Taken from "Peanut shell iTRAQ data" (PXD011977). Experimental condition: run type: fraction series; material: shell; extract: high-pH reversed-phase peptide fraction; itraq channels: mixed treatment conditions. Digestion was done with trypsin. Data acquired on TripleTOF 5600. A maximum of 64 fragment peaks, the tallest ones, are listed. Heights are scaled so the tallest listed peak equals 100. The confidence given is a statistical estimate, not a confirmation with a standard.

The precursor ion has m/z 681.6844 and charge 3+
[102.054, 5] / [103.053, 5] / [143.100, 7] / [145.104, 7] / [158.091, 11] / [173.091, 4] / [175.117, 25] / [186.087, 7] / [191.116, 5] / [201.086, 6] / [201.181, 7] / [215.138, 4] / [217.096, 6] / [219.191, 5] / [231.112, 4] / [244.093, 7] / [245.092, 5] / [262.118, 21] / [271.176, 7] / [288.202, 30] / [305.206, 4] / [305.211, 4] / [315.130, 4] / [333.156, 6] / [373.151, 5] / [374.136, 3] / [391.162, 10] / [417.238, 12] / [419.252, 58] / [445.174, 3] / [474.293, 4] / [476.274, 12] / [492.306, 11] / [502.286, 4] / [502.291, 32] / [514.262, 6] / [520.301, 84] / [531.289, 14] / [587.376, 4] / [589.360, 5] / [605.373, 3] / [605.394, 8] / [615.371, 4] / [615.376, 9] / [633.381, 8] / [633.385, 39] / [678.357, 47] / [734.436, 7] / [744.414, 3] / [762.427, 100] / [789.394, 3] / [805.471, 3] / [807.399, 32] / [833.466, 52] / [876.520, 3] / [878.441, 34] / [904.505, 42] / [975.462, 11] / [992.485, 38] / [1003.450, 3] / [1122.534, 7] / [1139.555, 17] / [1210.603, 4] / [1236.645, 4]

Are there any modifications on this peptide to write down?
Yes. What should be reported: an iTRAQ 8-plex tag on the N-terminus.

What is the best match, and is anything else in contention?
[iTRAQ8plex]-NTLEAAFNAEFNEIR, 99%

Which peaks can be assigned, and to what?
E immonium 102.054 | y_1-NH3+ 158.091 | internal EA-CO 173.091 | y_1+ 175.117 | internal NA 186.087 | internal EA 201.086 | internal TL 215.138 | internal NE 244.093 | internal FN 262.118 | y_2-NH3+ 271.176 | y_2+ 288.202 | cleaved tag 305.211 | internal NAE 315.130 | internal AFN 333.156 | internal EFN-H2O 373.151 | internal EFN 391.162 | y_3+ 417.238 | b_1+ 419.252 | a_2+ 492.306 | b_2-H2O+ 502.291 | y_4-NH3+ 514.262 | b_2+ 520.301 | y_4+ 531.289 | a_3+ 605.394 | b_3-H2O+ 615.376 | b_3+ 633.385 | y_5+ 678.357 | a_4+ 734.436 | b_4-H2O+ 744.414 | b_4+ 762.427 | y_6-H2O+ 789.394 | a_5+ 805.471 | y_6+ 807.399 | b_5+ 833.466 | y_7+ 878.441 | b_6+ 904.505 | y_8-NH3+ 975.462 | y_8+ 992.485 | y_9-NH3+ 1122.534 | y_9+ 1139.555 | y_10+ 1210.603 | b_9+ 1236.645